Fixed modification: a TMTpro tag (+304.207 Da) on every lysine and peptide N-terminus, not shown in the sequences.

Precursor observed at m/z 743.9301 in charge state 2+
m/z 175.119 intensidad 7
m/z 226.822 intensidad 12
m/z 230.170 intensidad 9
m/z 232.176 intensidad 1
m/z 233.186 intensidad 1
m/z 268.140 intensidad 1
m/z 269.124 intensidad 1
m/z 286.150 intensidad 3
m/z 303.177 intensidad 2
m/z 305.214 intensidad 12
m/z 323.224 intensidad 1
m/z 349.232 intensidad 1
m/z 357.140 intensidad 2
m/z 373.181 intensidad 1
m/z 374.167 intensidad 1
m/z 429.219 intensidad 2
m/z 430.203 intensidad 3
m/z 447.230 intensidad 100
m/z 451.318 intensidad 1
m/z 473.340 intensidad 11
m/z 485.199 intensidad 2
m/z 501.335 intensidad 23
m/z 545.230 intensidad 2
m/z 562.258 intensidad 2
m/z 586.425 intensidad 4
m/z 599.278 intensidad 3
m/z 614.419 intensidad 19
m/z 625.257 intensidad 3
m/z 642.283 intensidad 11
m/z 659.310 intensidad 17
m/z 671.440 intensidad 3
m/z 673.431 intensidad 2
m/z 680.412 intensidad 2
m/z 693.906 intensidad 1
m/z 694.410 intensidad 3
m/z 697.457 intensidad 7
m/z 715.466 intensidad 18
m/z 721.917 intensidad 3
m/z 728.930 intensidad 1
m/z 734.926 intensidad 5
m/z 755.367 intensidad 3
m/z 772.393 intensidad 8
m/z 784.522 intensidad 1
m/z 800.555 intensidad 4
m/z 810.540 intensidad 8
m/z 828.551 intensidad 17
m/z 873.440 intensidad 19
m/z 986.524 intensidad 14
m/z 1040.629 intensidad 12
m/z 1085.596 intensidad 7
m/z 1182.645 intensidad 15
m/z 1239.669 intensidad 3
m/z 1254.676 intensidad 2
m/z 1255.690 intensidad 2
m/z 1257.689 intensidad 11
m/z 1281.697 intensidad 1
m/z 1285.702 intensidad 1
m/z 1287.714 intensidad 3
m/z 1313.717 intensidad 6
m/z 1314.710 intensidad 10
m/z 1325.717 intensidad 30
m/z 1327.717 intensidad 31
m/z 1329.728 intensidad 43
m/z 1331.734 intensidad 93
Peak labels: 175.12 = y1+ +R, 303.18 = y2+ +Q, 447.23 = y4+ +GS, 562.26 = y5+ +D, 659.31 = y6+ +P, 772.39 = y7+ +L, 873.44 = y8+ +T, 986.52 = y9+ +I, 1085.60 = y10+ +V, 501.34 = b2+ +PV, 614.42 = b3+ +I, 715.47 = b4+ +T, 828.55 = b5+ +L, 1040.63 = b7+ +PD, 286.15 = y2-NH3+, 373.18 = y3-NH3+, 429.22 = y4-H2O+, 430.20 = y4-NH3+, 545.23 = y5-NH3+, 642.28 = y6-NH3+, 755.37 = y7-NH3+, 697.46 = b4-H2O+, 810.54 = b5-H2O+, 473.34 = a2+, 586.43 = a3+, 800.56 = a5+, 734.93 = precursor-H2O++, 357.14 = internal PDGS, 485.20 = internal PDGSQ, 305.21 = intact tag
Ranked matches: {"PVITLPDGSQR": 0.99}
Mods: only the fixed ones; Formula: C59[13C]7H112N16[15N]2O20; Calculated monoisotopic mass: 1485.8476 Da; Explained intensity: 53%; Backbone bonds with an ion: 9 of 10; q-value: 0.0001; Measured neutral mass: 1485.846 Da; Order taken from the database: G8-S9

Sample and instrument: Digestion enzyme: trypsin. Instrument | Orbitrap Fusion Lumos.